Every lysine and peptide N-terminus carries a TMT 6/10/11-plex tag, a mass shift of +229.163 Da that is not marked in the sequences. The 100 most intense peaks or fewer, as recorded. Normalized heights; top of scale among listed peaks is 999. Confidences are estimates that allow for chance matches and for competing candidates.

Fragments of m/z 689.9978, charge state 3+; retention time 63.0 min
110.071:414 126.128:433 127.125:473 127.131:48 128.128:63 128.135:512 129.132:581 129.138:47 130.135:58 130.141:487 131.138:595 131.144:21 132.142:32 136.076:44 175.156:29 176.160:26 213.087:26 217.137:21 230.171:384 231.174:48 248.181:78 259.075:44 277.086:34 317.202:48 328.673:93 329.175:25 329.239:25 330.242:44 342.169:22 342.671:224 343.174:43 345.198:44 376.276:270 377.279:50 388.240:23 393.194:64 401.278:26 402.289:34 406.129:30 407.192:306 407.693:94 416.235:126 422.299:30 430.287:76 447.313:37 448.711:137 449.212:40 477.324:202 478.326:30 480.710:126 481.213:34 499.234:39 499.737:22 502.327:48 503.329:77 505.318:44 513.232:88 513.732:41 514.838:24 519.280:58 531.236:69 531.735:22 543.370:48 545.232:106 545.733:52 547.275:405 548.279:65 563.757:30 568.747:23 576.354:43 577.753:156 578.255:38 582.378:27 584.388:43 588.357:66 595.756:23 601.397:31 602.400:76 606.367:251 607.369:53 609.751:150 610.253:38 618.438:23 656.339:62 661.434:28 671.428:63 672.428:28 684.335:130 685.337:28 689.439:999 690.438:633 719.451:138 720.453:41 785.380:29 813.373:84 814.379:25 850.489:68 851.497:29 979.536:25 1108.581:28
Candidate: DAMHEM[+15.9949]EEMIETK, 99%
PTMs: oxidation on M6 | Calculated monoisotopic mass: 2066.9728 Da | Share of listed intensity explained: 68% | Bonds covered: 12 of 12 | Protein's organism: Homo sapiens | Measured neutral mass: 2066.972 Da
Annotated peaks: 110.071 -> immonium H, 126.128 -> reporter ion, 127.125 -> reporter ion, 127.131 -> reporter ion, 128.128 -> reporter ion, 128.135 -> reporter ion, 129.132 -> reporter ion, 129.138 -> reporter ion, 130.135 -> reporter ion, 130.141 -> reporter ion, 131.138 -> reporter ion, 131.144 -> reporter ion, 132.142 -> reporter ion isotope, 230.171 -> whole tag, 231.174 -> whole tag isotope, 259.075 -> int EM[+15.9949]-H2O, 277.086 -> int EM[+15.9949], 317.202 -> a1, 342.671 -> b4^2+, 343.174 -> b4^2+ isotope, 345.198 -> b1, 376.276 -> y1, 377.279 -> y1 isotope, 388.240 -> a2, 406.129 -> int EM[+15.9949]E, 407.192 -> b5^2+, 407.693 -> b5^2+ isotope, 416.235 -> b2, 477.324 -> y2, 478.326 -> y2 isotope, 480.710 -> b6^2+, 481.213 -> b6^2+ isotope, 519.280 -> a3, 545.232 -> b7^2+, 545.733 -> b7^2+ isotope, 547.275 -> b3, 548.279 -> b3 isotope, 588.357 -> y3-H2O, 606.367 -> y3, 607.369 -> y3 isotope, 609.751 -> b8^2+, 610.253 -> b8^2+ isotope, 656.339 -> a4, 684.335 -> b4, 685.337 -> b4 isotope, 719.451 -> y4, 720.453 -> y4 isotope, 785.380 -> a5, 813.373 -> b5, 814.379 -> b5 isotope, 850.489 -> y5, 851.497 -> y5 isotope, 979.536 -> y6, 1108.581 -> y7

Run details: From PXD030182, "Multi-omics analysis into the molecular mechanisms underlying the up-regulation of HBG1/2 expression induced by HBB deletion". Sample species: Homo sapiens. Recorded for this sample: strain: HUDEP2; material: cells; mixed conditions: wild type and HBB knockout. Protein cleavage by trypsin. Mass spectrometer: LTQ Orbitrap. Fragmentation method: HCD.